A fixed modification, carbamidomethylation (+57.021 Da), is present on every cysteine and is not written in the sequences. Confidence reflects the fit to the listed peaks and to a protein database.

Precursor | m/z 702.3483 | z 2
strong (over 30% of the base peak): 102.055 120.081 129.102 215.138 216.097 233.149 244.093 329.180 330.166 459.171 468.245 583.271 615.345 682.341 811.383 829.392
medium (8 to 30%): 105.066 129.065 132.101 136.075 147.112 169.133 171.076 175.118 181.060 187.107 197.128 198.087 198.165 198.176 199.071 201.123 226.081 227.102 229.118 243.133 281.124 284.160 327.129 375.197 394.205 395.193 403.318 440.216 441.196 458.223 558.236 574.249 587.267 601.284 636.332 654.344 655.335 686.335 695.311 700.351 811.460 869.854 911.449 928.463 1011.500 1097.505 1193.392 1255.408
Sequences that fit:
* ELKDDVEVENTL | firm, 99%
Matched intensity: 53%; Backbone bonds with an ion: 7 of 11; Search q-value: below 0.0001; From protein: ATP synthase-coupling factor 6, mitochondrial (A0A3Q0KUT8); Taxon: Schistosoma mansoni; Residues whose order the peaks leave open: E1-L2, K3-D5, E9-N10
Fragment ions: y1 = 132.10, y2 = 233.15, b2 = 243.13, b5 = 601.28, b6 = 700.35, b7 = 829.39, b8 = 928.46, y3-H2O = 329.18, y3-NH3 = 330.17, y4-H2O = 458.22, y6-H2O = 686.34, b4-H2O = 468.25, b5-H2O = 583.27, b6-H2O = 682.34, b7-H2O = 811.38, a1 = 102.06, a2 = 215.14, int(NT-H2O) = 198.09, int(VE-CO) = 201.12, int(NT) = 216.10, int(EN-H2O) = 226.08, int(VE) = 229.12, int(EN) = 244.09, int(DDVE) = 459.17

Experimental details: Sampled organism(s): Schistosoma mansoni. Conditions of this sample: material: esophageal fragment of adult worm; time: adult, 45 days after mouse infection. Protein cleavage by trypsin. The experiment used Q Exactive HF as its mass spectrometer.